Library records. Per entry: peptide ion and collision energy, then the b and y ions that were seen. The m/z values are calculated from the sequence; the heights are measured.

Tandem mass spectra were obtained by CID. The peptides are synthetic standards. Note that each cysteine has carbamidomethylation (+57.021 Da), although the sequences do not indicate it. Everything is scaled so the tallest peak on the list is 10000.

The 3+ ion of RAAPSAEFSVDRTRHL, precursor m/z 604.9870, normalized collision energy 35
```text
213.135 ... 202 y3++
228.146 ... 379 b2
242.137 ... 132 b5++
269.161 ... 1776 y2
277.656 ... 114 b6++
299.183 ... 227 b3
341.709 ... 7562 y5++
342.177 ... 7562 b7++
396.235 ... 130 b4
399.222 ... 411 y6++
415.711 ... 418 b8++
425.262 ... 323 y3
448.757 ... 309 y7++
459.227 ... 494 b9++
483.267 ... 879 b5
492.273 ... 1020 y8++
508.762 ... 812 b10++
526.310 ... 1358 y4
554.305 ... 1717 b6
565.807 ... 10000 y9++
566.275 ... 10000 b11++
630.328 ... 370 y10++
644.326 ... 1042 b12++
682.411 ... 663 y5
683.347 ... 6393 b7
694.849 ... 534 b13++
709.363 ... 244 y12++
757.889 ... 2298 y13++
772.900 ... 6499 b14++
793.408 ... 1865 y14++
797.438 ... 521 y6
828.926 ... 3771 y15++
830.416 ... 1926 b8
841.430 ... 1363 b15++
896.506 ... 122 y7
917.448 ... 605 b9
983.538 ... 254 y8
1016.516 ... 282 b10
1130.607 ... 64 y9
1131.543 ... 3380 b11
1259.649 ... 12 y10
1287.644 ... 11 b12
1330.686 ... 11 y11
1388.692 ... 23 b13
1514.771 ... 6 y13
```

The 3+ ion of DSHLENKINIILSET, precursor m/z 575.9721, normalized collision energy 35
```text
203.066 ... 52 b2
227.108 ... 101 b4++
249.108 ... 269 y2
291.630 ... 25 b5++
336.140 ... 192 y3
340.125 ... 315 b3
412.698 ... 157 b7++
449.224 ... 257 y4
453.209 ... 519 b4
469.241 ... 974 b8++
515.811 ... 450 y9++
526.262 ... 784 b9++
562.308 ... 806 y5
572.832 ... 4 y10++
582.252 ... 765 b5
582.804 ... 765 b10++
637.354 ... 154 y11++
639.346 ... 1559 b11++
675.392 ... 263 y6
695.888 ... 2030 b12++
696.295 ... 1897 b6
739.404 ... 1936 b13++
762.425 ... 98 y13++
789.435 ... 174 y7
803.925 ... 10000 b14++
805.941 ... 375 y14++
824.390 ... 422 b7
902.519 ... 77 y8
937.474 ... 132 b8
1030.614 ... 157 y9
1051.517 ... 73 b9
1164.601 ... 26 b10
1273.700 ... 1 y11
1386.784 ... 4 y12
```

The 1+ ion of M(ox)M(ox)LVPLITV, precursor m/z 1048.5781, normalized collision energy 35
```text
295.078 ... 121 b2
332.218 ... 94 y3
408.162 ... 971 b3
445.302 ... 22 y4
507.231 ... 4048 b4
542.355 ... 5884 y5
604.283 ... 74 b5
641.423 ... 418 y6
717.367 ... 1367 b6
754.507 ... 233 y7
830.451 ... 10000 b7
901.543 ... 14 y8
931.499 ... 3384 b8
```

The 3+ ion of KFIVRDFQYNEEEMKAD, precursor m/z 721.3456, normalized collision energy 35
```text
205.082 ... 74 y2
244.665 ... 46 b4++
276.171 ... 264 b2
297.134 ... 43 y5++
322.716 ... 26 b5++
333.177 ... 467 y3
380.229 ... 265 b6++
389.255 ... 225 b3
426.176 ... 64 y7++
453.763 ... 141 b7++
464.217 ... 813 y4
483.198 ... 24 y8++
488.323 ... 148 b4
517.793 ... 483 b8++
564.729 ... 108 y9++
593.260 ... 547 y5
599.324 ... 623 b9++
628.759 ... 139 y10++
644.424 ... 207 b5
656.346 ... 884 b10++
702.293 ... 245 y11++
759.451 ... 341 b6
759.806 ... 341 y12++
785.388 ... 744 b12++
837.857 ... 441 y13++
849.910 ... 2424 b13++
851.345 ... 1699 y7
887.391 ... 1198 y14++
906.520 ... 1016 b7
915.430 ... 3975 b14++
943.933 ... 3867 y15++
965.388 ... 440 y8
979.477 ... 2441 b15++
1014.996 ... 475 b16++
1017.467 ... 10000 y16++
1034.578 ... 292 b8
1128.451 ... 460 y9
1197.641 ... 200 b9
1256.510 ... 53 y10
1311.684 ... 59 b10
1403.578 ... 222 y11
1440.727 ... 47 b11
1518.605 ... 4 y12
```

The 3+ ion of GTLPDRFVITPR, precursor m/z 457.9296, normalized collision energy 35
```text
159.076 ... 84 b2
175.119 ... 111 y1
187.113 ... 22 y3++
243.655 ... 205 y4++
272.160 ... 264 b3
272.172 ... 264 y2
293.190 ... 57 y5++
320.674 ... 16 b6++
366.724 ... 23 y6++
369.213 ... 16 b4
373.219 ... 367 y3
394.208 ... 120 b7++
443.743 ... 1400 b8++
444.774 ... 678 y7++
484.240 ... 8 b5
486.303 ... 1359 y4
500.285 ... 308 b9++
502.288 ... 68 y8++
550.809 ... 10000 b10++
550.814 ... 10000 y9++
585.372 ... 177 y5
599.335 ... 2 b11++
607.356 ... 895 y10++
640.341 ... 24 b6
732.440 ... 10 y6
787.410 ... 47 b7
886.478 ... 91 b8
888.541 ... 8 y7
999.562 ... 3 b9
```

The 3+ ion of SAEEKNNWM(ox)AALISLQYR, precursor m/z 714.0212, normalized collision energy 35
```text
273.132 ... 32 b5++
288.119 ... 142 b3
290.166 ... 48 y4++
330.153 ... 169 b6++
338.182 ... 1799 y2
387.175 ... 125 b7++
390.224 ... 284 y6++
417.162 ... 295 b4
446.766 ... 236 y7++
466.241 ... 3191 y3
480.215 ... 199 b8++
482.285 ... 141 y8++
517.803 ... 80 y9++
545.257 ... 846 b5
553.732 ... 729 b9++
579.325 ... 4214 y4
589.251 ... 1353 b10++
591.321 ... 351 y10++
624.769 ... 5620 b11++
659.299 ... 495 b6
666.357 ... 7139 y5
681.311 ... 10000 b12++
684.361 ... 180 y11++
737.853 ... 4612 b13++
741.382 ... 37 y12++
773.342 ... 1178 b7
779.441 ... 6318 y6
781.369 ... 5034 b14++
798.404 ... 176 y13++
837.911 ... 786 b15++
862.451 ... 516 y14++
892.525 ... 2532 y7
901.941 ... 3340 b16++
926.972 ... 511 y15++
959.422 ... 380 b8
963.562 ... 741 y8
983.472 ... 1514 b17++
991.494 ... 540 y16++
1027.012 ... 126 y17++
1034.599 ... 725 y9
1106.457 ... 163 b9
1177.494 ... 86 b10
1181.635 ... 162 y10
1248.531 ... 335 b11
1361.615 ... 170 b12
1474.699 ... 89 b13
```

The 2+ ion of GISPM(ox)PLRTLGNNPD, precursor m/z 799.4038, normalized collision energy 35
```text
231.098 ... 486 y2
258.145 ... 250 b3
345.140 ... 563 y3
355.198 ... 189 b4
443.723 ... 422 y8++
459.183 ... 398 y4
485.263 ... 253 b9++
500.265 ... 328 y9++
502.233 ... 433 b5
516.205 ... 690 y5
548.791 ... 260 y10++
570.316 ... 418 b11++
599.286 ... 837 b6
622.309 ... 897 y11++
627.337 ... 1621 b12++
629.289 ... 1270 y6
670.835 ... 5796 y12++
684.359 ... 2079 b13++
712.370 ... 1528 b7
714.351 ... 2812 y13++
730.337 ... 1525 y7
770.893 ... 10000 y14++
868.471 ... 704 b8
886.438 ... 623 y8
969.519 ... 388 b9
999.522 ... 157 y9
1082.603 ... 1050 b10
1096.575 ... 1147 y10
1139.624 ... 413 b11
1243.610 ... 293 y11
1253.667 ... 475 b12
1340.663 ... 51 y12
1367.710 ... 1503 b13
1427.695 ... 44 y13
1464.763 ... 31 b14
```

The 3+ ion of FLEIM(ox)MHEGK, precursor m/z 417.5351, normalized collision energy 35
```text
147.113 ... 13 y1
167.092 ... 2 y3++
204.134 ... 175 y2
261.160 ... 1340 b2
301.142 ... 6 y5++
333.177 ... 68 y3
374.659 ... 312 y6++
390.202 ... 294 b3
431.202 ... 704 y7++
459.714 ... 21 b7++
470.236 ... 116 y4
495.723 ... 10000 y8++
503.286 ... 60 b4
524.236 ... 249 b8++
552.265 ... 1490 y9++
552.746 ... 989 b9++
601.276 ... 71 y5
650.322 ... 10 b5
748.312 ... 146 y6
781.362 ... 5 b6
861.396 ... 18 y7
990.438 ... 2 y8
```

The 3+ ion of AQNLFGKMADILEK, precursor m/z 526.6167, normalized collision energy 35
```text
147.113 ... 1 y1
195.123 ... 5 y3++
200.103 ... 615 b2
251.665 ... 8 y4++
276.155 ... 45 y2
309.179 ... 6 y5++
314.146 ... 180 b3
344.697 ... 48 y6++
380.211 ... 22 b7++
389.239 ... 142 y3
410.218 ... 239 y7++
427.230 ... 261 b4
445.731 ... 68 b8++
474.265 ... 102 y8++
481.250 ... 131 b9++
502.776 ... 837 y9++
538.763 ... 81 b10++
574.298 ... 120 b5
576.310 ... 891 y10++
595.305 ... 71 b11++
617.350 ... 449 y5
631.320 ... 37 b6
632.852 ... 531 y11++
651.847 ... 44 b12++
688.388 ... 487 y6
689.874 ... 10000 y12++
716.369 ... 54 b13++
753.903 ... 326 y13++
759.415 ... 357 b7
819.428 ... 268 y7
890.455 ... 30 b8
947.523 ... 6 y8
961.492 ... 11 b9
1004.544 ... 29 y9
1076.519 ... 18 b10
1151.613 ... 16 y10
1189.603 ... 6 b11
1302.688 ... 1 b12
```

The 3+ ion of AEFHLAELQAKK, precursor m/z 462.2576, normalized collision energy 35
```text
138.108 ... 19 y2++
147.113 ... 104 y1
201.087 ... 827 b2
237.655 ... 59 y4++
243.111 ... 22 b4++
275.208 ... 61 y2
294.197 ... 933 y5++
299.653 ... 14 b5++
335.171 ... 52 b6++
346.245 ... 444 y3
348.155 ... 45 b3
358.719 ... 79 y6++
394.237 ... 181 y7++
399.693 ... 158 b7++
450.779 ... 1188 y8++
456.235 ... 547 b8++
474.303 ... 400 y4
485.214 ... 119 b4
519.309 ... 840 y9++
520.264 ... 616 b9++
555.783 ... 69 b10++
587.388 ... 298 y5
592.843 ... 10000 y10++
598.298 ... 192 b5
619.830 ... 84 b11++
657.364 ... 1119 y11++
669.336 ... 178 b6
716.430 ... 164 y6
787.467 ... 158 y7
798.378 ... 750 b7
900.551 ... 197 y8
911.462 ... 118 b8
1039.521 ... 99 b9
1110.558 ... 101 b10
```

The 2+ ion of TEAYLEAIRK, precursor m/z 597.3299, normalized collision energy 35
```text
231.098 ... 3176 b2
302.135 ... 3015 b3
303.214 ... 1487 y2
308.692 ... 13 y5++
365.235 ... 324 y6++
416.298 ... 1144 y3
446.766 ... 1525 y7++
465.198 ... 1121 b4
482.285 ... 10000 y8++
487.335 ... 3855 y4
524.277 ... 632 b9++
546.806 ... 1165 y9++
578.282 ... 613 b5
616.378 ... 6143 y5
707.325 ... 374 b6
729.462 ... 6860 y6
778.362 ... 369 b7
891.446 ... 220 b8
892.525 ... 3987 y7
963.562 ... 4753 y8
1047.547 ... 1433 b9
1092.605 ... 101 y9
```